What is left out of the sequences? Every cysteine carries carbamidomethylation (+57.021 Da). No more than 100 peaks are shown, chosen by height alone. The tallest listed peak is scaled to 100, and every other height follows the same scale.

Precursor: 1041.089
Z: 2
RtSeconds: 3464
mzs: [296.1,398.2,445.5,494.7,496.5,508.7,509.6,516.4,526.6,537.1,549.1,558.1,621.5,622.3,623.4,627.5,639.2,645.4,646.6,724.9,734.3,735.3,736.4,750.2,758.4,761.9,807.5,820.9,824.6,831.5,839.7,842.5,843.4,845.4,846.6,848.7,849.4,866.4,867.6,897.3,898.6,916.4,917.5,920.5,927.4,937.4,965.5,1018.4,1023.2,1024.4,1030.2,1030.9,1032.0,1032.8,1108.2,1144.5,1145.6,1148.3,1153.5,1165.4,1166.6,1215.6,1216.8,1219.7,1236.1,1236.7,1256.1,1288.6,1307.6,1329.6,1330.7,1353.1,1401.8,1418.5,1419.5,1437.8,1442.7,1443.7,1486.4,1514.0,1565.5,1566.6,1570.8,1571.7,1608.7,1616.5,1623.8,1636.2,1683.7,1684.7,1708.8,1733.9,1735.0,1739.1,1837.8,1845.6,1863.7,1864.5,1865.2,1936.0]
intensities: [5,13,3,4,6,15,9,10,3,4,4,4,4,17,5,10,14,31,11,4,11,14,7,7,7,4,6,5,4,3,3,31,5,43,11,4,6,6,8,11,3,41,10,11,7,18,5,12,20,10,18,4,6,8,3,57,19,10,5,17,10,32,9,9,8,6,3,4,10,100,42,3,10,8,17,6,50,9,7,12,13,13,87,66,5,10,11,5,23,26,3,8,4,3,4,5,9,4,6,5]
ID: INGIIGAINADIASIEANIAK
Conf.: near certain
Mods: none
Chemical formula: C91H157N25O30
Calculated monoisotopic mass: 2080.1528 Da
Explained intensity: 64%
Backbone bonds with an ion: 12 of 20
From protein: Peptidoglycan DD-metalloendopeptidase family protein (FXB42_08485, A0A5D0WNI5)
Position in protein: 71-91
Residues the ladder does not order: I1-N2, G3-I4, G6-A7, D11-I12, A17-K21
Labelled peaks: 1329.6 y13+, 1570.8 y16+, 1571.7 y16+ isotope, 1144.5 y11+, 1442.7 y14+, 845.4 y8+, 1330.7 y13+ isotope, 916.4 y9+, 1215.6 y12+, 842.5 y17++, 645.4 y6+, 1684.7 y17+ isotope, 1683.7 y17+, 1145.6 y11+ isotope, 937.4 b10+, 622.3 b7-NH3+, 735.3 b8-NH3+, 639.2 b7+, 398.2 b4+, 734.3 b8-H2O+, 920.5 b10-NH3+, 917.5 y9+ isotope, 516.4 y5+, 1219.7 b13-NH3+, 1443.7 y14+ isotope, 1733.9 b18-NH3+, 758.4 y7+, 927.4 y19++, 736.4 b8-NH3+ isotope, 1032.0 precursor-H2O++, 849.4 b9-NH3+, 1236.7 b13+, 866.4 b9+, 1608.7 a17+, 623.4 b7-NH3+ isotope, 1735.0 b18-NH3+ isotope

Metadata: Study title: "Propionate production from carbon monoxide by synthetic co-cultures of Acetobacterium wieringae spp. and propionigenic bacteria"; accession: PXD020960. The study's record names Acetobacterium wieringae and Anaerotignum neopropionicum DSM 3847. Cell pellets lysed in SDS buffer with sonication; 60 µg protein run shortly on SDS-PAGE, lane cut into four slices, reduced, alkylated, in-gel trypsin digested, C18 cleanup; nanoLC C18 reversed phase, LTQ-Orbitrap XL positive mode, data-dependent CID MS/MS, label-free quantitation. Digested with trypsin. Tandem mass spectra were obtained by CID. Fragment masses are of low resolution, good to about 0.5 m/z.